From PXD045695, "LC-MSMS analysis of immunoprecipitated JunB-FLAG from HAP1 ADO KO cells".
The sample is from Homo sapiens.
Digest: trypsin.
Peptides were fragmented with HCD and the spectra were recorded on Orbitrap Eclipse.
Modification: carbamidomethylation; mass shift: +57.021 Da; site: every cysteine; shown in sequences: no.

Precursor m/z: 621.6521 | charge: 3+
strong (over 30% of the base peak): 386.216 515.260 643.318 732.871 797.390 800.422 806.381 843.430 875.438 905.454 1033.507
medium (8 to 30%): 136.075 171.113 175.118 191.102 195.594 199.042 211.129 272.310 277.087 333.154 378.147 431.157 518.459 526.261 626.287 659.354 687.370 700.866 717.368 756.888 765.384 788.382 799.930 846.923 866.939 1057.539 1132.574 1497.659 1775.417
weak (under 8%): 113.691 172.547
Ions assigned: 136.075 imm(Y), 171.113 b2, 175.118 y1, 277.087 int EM[Oxidation], 386.216 y3, 515.260 y4, 626.287 y5-NH3, 643.318 y5, 659.354 y11^2+, 700.866 y12-CH4SO^2+, 732.871 y12^2+, 788.382 y6-H2O, 797.390 y13^2+, 806.381 y6, 846.923 y14^2+, 875.438 y15^2+, 905.454 y7, 1033.507 y8, 1132.574 y9
Best hit: LGVEM[Oxidation]GKVQVYQEPNR
How sure: 0.99
Modifications: oxidation on M5
Formula: C80H131N23O26S
Theoretical neutral mass: 1861.9356 Da
Matched intensity: 67%
Bond coverage: 13 of 15
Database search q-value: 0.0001
From protein: Phosphoribosyl pyrophosphate synthase-associated protein 2 (PRPSAP2, O60256)
Position in protein: 42-57
Protein's organism: Homo sapiens
Order not shown by the fragments: G6-K7, P14-N15